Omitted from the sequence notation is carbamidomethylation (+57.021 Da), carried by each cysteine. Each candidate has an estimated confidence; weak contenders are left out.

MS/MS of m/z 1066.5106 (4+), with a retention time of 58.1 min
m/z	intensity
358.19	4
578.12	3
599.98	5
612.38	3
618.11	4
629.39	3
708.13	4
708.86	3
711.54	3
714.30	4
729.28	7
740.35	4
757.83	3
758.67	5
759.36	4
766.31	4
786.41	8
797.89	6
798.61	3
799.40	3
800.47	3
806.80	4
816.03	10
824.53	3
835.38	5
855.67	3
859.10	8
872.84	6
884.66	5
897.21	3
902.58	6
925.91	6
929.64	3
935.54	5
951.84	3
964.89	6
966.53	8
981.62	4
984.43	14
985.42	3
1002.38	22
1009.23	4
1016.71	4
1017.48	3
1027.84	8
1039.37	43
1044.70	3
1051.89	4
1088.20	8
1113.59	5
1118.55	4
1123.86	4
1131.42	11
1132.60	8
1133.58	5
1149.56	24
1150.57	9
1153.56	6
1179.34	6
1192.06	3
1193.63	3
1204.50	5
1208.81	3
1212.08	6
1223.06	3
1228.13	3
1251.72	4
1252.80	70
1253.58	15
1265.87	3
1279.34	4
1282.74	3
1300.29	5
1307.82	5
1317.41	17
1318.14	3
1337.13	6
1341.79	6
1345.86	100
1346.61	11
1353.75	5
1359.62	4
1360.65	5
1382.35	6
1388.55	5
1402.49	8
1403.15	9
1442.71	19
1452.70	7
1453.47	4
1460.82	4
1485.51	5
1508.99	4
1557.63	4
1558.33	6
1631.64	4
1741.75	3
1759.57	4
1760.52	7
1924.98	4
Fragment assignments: 766.31 y(6), 1252.80 y(21) 2+, 1317.41 y(22) 2+ +E, 1345.86 y(23) 2+ +G, 1452.70 y(25) 2+ +TL, 1088.20 y(28) 3+ +FPL, 729.28 b(6), 1002.38 b(9) +SSV, 1149.56 b(10) +F, 1359.62 b(12) +PL, 1460.82 b(13) +T, 984.43 b(9)-H2O, 1131.42 b(10)-H2O, 1442.71 b(13)-H2O, 1741.75 b(16)-H2O, 816.03 b(15) 2+ or b(7), 1132.60 b(10)-H2O isotope, 1150.57 b(10) isotope
ID: WGQEEVSSVFPLTLGEPFEVEVSADTEHFHIYAQEQK
Certainty: 0.99
Modifications: none
Monoisotopic mass: 4262.0120 Da
Intensity explained: 44%
Bonds covered: 9 of 36
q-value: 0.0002
From protein: Grifin (Grifin, O88644)
Residues: 66-102
Taxon: Rattus norvegicus
Residues whose order the peaks leave open: W1-V6, S7-V9, P11-L12, P17-I31, Y32-K37

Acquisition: The sample originates from Rattus norvegicus. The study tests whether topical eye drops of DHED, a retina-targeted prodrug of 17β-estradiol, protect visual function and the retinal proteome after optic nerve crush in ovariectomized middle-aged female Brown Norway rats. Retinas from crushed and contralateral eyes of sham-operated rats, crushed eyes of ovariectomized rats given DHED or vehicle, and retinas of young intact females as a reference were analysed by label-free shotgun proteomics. Sample conditions: strain: Brown Norway; material: retina. Protein digestion was performed with trypsin. Data acquired on LTQ Orbitrap Velos. Fragment masses are of low resolution, good to about 0.5 m/z.